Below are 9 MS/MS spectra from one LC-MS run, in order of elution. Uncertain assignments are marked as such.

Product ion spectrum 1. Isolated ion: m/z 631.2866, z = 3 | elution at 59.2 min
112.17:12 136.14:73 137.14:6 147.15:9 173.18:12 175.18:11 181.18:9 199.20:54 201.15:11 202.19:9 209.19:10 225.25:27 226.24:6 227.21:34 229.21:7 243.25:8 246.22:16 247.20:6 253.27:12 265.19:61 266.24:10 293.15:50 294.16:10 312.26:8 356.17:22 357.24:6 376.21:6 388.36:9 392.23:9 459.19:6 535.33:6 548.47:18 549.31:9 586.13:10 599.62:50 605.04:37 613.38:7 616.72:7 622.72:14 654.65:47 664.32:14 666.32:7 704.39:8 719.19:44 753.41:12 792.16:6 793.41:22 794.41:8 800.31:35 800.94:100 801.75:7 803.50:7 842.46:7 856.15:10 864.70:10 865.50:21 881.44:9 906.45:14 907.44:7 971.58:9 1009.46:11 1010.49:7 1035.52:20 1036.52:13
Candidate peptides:
1. YEYEVITTNDDRW(+31.99)R, probability 0.90
Elemental formula: C82H118N22O30 | Order not fixed by the main ion series: I6-D10, D11-W13
Fragment annotation: immonium Y = 136.14 | y1 = 175.18 | a2 = 265.19 | b2 = 293.15 | y2-17 = 376.21 | y8^2 or b9-18^2 = 548.47 | y9^2 = 605.04 | y10^2 = 654.65 | y4 = 664.32 | b5-18 = 666.32 | y11^2 = 719.19 | y12^2 = 800.31 | y13^2 = 864.70

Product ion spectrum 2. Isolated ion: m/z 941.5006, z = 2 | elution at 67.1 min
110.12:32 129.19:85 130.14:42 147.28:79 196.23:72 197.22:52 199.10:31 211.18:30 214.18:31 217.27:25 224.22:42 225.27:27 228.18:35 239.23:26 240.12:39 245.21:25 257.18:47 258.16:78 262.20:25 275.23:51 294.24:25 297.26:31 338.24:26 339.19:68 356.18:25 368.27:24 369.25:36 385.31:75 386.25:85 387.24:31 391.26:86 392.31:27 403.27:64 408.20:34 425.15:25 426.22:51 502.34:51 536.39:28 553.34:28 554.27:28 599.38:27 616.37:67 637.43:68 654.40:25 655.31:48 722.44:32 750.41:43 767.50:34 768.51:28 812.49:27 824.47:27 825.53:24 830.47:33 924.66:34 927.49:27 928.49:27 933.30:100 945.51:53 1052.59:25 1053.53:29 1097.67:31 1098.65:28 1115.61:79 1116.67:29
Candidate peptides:
1. QINSQT(-18.01)LGLDTLNVQQK, probability 0.55
2. QINS(-18.01)QTLGLDTLNVQQK, probability 0.20
3. QINSQTLGLD(-18.01)TLNVQQK, probability 0.05
The fragments leave the site open.
Fragment annotation (best match): y1 = 147.28 | a2 = 214.18 | b2-18 = 224.22 | y2-18 = 257.18 | y2 = 275.23 | b3-18 = 338.24 | b3-17 = 339.19 | b3 = 356.18 | y3-18 = 385.31 | y3 = 403.27 | b4-18 = 425.15 | b4-17 = 426.22 | y4 = 502.34 | b5-18 = 553.34 | b5-17 = 554.27 | y5-17 = 599.38 | y5 = 616.37 | b6 = 654.40 | b7-17 = 750.41 | b7 = 767.50 | y7-18 = 812.49 | b8 = 824.47 | y7 = 830.47 | y8-18 = 927.49 | y8-17 = 928.49 | y8 = 945.51 | b10 = 1052.59 | y10 = 1115.61 | y10 iso1 = 1116.67

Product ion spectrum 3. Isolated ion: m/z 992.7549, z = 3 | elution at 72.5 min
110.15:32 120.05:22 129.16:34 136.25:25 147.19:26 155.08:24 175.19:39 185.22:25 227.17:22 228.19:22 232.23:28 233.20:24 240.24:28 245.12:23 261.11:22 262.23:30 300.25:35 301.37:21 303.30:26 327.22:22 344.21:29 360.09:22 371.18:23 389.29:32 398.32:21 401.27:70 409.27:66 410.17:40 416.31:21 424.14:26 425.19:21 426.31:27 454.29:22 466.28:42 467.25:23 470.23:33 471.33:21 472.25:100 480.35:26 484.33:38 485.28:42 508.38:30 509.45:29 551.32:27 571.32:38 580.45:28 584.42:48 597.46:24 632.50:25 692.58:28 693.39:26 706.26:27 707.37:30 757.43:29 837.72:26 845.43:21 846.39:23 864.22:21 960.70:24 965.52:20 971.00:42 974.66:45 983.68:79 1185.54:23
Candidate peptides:
1. GPYATFNTPYQAM(+15.99)FNANANEC(+57.02)MYQR at M+1, probability 0.80
2. GPYATFN(+0.98)TPYQAM(+15.99)FNANANEC(+57.02)MYQR, probability 0.05
The 1 Da shift has two readings: isotope or deamidation.
Fragment annotation (best match): immonium F = 120.05 | immonium Y = 136.25 | b2 = 155.08 | y1 = 175.19 | b3-18 = 300.25 | y2 = 303.30 | b4-18 = 371.18 | b4 = 389.29 | y3 = 466.28 | b5-18 = 472.25 | y4 = 597.46 | y5 = 757.43 | y9 = 1185.54

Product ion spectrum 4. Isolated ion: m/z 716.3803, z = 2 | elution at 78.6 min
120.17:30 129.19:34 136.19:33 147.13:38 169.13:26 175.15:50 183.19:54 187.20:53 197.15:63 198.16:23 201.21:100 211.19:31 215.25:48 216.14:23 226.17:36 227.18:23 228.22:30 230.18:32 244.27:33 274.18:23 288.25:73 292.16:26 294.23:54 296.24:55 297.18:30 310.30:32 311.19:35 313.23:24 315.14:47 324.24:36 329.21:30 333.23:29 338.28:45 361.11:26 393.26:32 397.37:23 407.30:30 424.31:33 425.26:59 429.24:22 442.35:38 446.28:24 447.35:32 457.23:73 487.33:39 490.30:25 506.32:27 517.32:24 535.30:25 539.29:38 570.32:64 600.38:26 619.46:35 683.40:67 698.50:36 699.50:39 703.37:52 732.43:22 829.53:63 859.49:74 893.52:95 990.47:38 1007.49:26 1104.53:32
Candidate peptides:
1. ITLNMGVGEAIADK, probability 0.90
Elemental formula: C61H106N16O21S | Order not fixed by the main ion series: I1-T2, G6-V7, G8-E9, A12-D13
Fragment annotation: y1 = 147.13 | a2 = 187.20 | b2-18 = 197.15 | b2 = 215.25 | y3 = 333.23 | b4-18 = 424.31 | b4-17 = 425.26 | y4-17 = 429.24 | b4 = 442.35 | y4 = 446.28 | y5 = 517.32 | y12-18^2 = 600.38 | y7 = 703.37 | y9 = 859.49 | y10 = 990.47 | y11 = 1104.53

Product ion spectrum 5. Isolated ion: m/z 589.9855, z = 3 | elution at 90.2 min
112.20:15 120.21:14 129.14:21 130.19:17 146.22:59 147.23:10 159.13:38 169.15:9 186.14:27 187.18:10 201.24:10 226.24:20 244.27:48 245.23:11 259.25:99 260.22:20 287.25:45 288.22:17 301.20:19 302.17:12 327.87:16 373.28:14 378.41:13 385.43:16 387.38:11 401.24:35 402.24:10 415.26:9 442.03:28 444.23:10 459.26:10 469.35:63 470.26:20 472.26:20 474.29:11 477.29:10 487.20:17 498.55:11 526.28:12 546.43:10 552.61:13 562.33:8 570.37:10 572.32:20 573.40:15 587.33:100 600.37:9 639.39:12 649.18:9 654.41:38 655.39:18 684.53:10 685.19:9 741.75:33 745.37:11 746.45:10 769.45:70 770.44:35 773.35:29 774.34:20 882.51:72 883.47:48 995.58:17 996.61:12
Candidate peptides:
1. (+26.02)-IFNADWIIDGKPQPK, probability 0.90
Order not fixed by the main ion series: I1-F2, G10-K11, P12-Q13, P14-K15
Fragment annotation: a1 = 112.20 | immonium F = 120.21 | y1-18 = 129.14 | immonium W = 159.13 | y2 = 244.27 | a2 = 259.25 | b2 = 287.25 | y6^2 = 327.87 | a3 = 373.28 | y7^2 = 385.43 | b3 = 401.24 | b3 iso1 = 402.24 | y8^2 = 442.03 | b7^2 or a4 = 444.23 | y4 = 469.35 | y4 iso1 = 470.26 | b4 = 472.26 | y9^2 = 498.55 | b5 = 587.33 | y11^2 = 649.18 | y6 = 654.41 | y6 iso1 = 655.39 | y12^2 = 684.53 | y13^2 = 741.75 | a6 = 745.37 | y7 = 769.45 | y7 iso1 = 770.44 | b6 = 773.35 | y8 = 882.51 | y8 iso1 = 883.47 | y9 = 995.58 | y9 iso1 = 996.61

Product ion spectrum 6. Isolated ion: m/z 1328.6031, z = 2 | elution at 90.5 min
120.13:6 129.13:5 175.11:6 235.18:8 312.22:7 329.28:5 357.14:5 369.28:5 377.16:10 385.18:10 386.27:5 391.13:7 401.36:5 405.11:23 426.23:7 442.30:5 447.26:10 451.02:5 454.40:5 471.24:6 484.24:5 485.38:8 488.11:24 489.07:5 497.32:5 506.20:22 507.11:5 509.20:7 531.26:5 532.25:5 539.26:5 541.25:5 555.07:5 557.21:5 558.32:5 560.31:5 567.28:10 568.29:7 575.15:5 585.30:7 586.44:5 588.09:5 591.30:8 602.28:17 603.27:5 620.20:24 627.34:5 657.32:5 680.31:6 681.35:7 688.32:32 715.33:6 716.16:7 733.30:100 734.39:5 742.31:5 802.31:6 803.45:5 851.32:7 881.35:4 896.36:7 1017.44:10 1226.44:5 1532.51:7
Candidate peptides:
1. C(+57.02)N(-17.03)FTNLYVEPAAYLSQNPHFC(+57.02)K, probability 0.70
Fragment annotation: immonium F = 120.13 | y1-18 = 129.13 | a3 = 377.16 | b3 = 405.11 | b4-18 = 488.11 | b4 = 506.20 | b4 iso1 = 507.11 | y4 = 591.30 | b5-18 = 602.28 | b5 = 620.20 | y5 = 688.32 | b6-18 = 715.33 | b6-17 = 716.16 | b6 = 733.30 | b6 iso1 = 734.39 | y6 = 802.31 | b7 = 896.36 | y8 = 1017.44

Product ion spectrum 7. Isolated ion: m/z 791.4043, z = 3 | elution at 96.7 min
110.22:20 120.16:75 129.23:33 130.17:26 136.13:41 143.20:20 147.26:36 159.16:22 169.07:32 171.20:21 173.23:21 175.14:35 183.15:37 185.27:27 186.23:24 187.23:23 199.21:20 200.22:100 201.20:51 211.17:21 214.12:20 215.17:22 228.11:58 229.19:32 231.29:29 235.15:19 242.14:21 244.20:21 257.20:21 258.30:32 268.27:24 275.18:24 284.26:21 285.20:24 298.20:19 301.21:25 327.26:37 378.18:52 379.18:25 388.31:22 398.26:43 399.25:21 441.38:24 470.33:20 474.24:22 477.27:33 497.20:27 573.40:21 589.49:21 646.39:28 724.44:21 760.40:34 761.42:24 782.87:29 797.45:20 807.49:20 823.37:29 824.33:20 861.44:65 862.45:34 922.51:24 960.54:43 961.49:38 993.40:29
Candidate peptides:
1. NIVNDPAVVFDDIVTNEQ(+0.98)IQK, probability 0.90
2. NIVNDPAVVFDDIVTN(+0.98)EQIQK, probability 0.05
The fragments leave the site open.
Elemental formula: C104H166N26O37 | Order not fixed by the main ion series: N1-I2, D5-A7, F10-I13, E17-Q18
Fragment annotation (best match): immonium F = 120.16 | y1 = 147.26 | a2 = 200.22 | b2-17 = 211.17 | b2 = 228.11 | y2-18 = 257.20 | y2 = 275.18 | b3 = 327.26 | y3 = 388.31 | b4 = 441.38 | y5 = 646.39 | b7 = 724.44 | y6 = 760.40 | b8 = 823.37 | y7 = 861.44 | y7 iso1 = 862.45 | b9 = 922.51 | y8 = 960.54

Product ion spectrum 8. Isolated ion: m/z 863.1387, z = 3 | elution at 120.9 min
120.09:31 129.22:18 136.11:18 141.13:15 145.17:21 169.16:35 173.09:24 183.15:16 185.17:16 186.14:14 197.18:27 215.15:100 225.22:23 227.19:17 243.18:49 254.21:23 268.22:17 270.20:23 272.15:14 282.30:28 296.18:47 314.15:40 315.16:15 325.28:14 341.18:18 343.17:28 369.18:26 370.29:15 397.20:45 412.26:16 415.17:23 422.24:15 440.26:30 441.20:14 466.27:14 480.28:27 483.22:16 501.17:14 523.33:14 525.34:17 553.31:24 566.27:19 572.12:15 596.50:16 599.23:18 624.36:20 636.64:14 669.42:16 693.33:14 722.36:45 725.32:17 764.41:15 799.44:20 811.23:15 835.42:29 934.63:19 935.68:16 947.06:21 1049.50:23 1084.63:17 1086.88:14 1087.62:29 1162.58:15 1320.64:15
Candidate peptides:
1. EIATPAISALASAASALDVIGK(+57.02)GFEK, probability 0.30
Fragment annotation: immonium F = 120.09 | a2 = 215.15 | b2 = 243.18 | b3-18 = 296.18 | b3 = 314.15 | b4-18 = 397.20 | b4 = 415.17 | y4 = 480.28 | y9^2 = 525.34 | y6 = 722.36 | y22^3 = 725.32 | y16^2 = 811.23 | y7 = 835.42 | y8 = 934.63 | y9 = 1049.50 | y10 = 1162.58 | y12 = 1320.64

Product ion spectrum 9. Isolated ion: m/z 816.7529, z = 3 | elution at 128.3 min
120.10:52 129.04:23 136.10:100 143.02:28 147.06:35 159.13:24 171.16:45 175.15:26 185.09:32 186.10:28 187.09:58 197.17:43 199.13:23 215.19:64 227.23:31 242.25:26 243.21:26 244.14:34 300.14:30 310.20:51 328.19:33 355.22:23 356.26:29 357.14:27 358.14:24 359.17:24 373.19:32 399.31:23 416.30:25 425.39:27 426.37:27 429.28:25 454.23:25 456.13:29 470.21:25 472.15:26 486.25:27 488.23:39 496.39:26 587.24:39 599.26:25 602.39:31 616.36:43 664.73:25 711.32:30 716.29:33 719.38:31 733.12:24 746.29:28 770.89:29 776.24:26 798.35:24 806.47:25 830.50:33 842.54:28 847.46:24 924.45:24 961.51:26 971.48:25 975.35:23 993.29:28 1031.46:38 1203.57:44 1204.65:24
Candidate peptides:
1. WQNKTSVVNASISGDTSQQGLAR at M+1, probability 0.20
2. LTLDSITINSHFDGSMVVELTR, probability 0.20
More than one sequence is compatible with the scan.
Fragment annotation (best match): immonium W = 159.13 | y1 = 175.15 | b6^2 = 373.19 | y4-17 = 399.31 | y4 = 416.30 | b3 = 429.28 | y9^2 = 488.23 | b11-18^2 = 599.26 | b12^2 = 664.73 | y8-18 = 842.54 | y9 = 975.35

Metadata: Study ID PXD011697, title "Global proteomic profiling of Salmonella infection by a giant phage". The origin of the sample is Salmonella phage SPN3US. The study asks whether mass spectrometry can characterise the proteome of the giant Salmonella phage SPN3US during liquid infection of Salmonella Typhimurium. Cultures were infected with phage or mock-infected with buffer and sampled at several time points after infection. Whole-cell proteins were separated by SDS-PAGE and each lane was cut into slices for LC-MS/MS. Conditions of this sample: material: cells; medium: M9CA medium with glucose. The digest was prepared with trypsin. Instrument | Orbitrap Fusion Lumos. Fragments were measured at unit resolution, so match them within 0.5 m/z.